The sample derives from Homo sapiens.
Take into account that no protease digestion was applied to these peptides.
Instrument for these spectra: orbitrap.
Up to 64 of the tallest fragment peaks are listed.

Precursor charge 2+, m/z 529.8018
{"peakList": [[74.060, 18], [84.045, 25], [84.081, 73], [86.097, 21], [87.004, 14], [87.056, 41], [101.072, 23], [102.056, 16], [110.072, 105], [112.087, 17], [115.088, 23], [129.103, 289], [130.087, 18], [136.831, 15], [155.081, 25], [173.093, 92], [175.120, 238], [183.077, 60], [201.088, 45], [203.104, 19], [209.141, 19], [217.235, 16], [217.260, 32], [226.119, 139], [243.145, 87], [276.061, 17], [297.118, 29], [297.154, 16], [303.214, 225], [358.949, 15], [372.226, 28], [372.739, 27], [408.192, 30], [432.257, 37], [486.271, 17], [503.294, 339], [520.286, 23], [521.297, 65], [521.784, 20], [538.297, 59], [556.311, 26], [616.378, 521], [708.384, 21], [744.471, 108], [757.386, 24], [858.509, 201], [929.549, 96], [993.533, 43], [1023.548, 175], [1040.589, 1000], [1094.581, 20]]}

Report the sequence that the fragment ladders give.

In neutral form, the 2+ precursor at m/z 529.8018 has a mass of 1057.589 Da.

y series | from C-terminus | start H2O + H+ (19.018):
y1 175.120: +156.102 = R
y2 303.214: +128.094 = K
y3 432.257: +129.043 = E
y4 503.294: +71.037 = A
y5 616.378: +113.084 = L/I
y6 744.471: +128.093 = K
y7 858.509: +114.038 = N
y8 929.549: +71.040 = A
The last y ion falls 129.05 short of MH+, which corresponds to E

b ladder as read from the N-terminus, with a proton (1.007) as the base:
b2 201.088: +200.081 = a gap that could be A + E, or C + P
b? 556.311: +355.223 = a gap that this step does not resolve

EANKLAEKR is the matched peptide, and its calculated mass is 1057.588 Da. The mass differences alone cannot distinguish L from I.

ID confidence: very high, 99%
Matched peaks: 84.045: immonium E-18 | 84.081: immonium K-17 | 86.097: immonium L/I | 87.056: immonium N | 102.056: a1 | 112.087: immonium R-17 | 173.093: a2 | 175.120: y1 | 183.077: b2-18 | 201.088: b2 | 243.145: y4-18(2+) | 297.118: b3-18 | 303.214: y2 | 372.739: y6(2+) | 432.257: y3 | 486.271: y4-17 | 503.294: y4 | 521.297: p-17(2+) | 538.297: b5-18 | 556.311: b5 | 616.378: y5 | 744.471: y6 | 858.509: y7 | 929.549: y8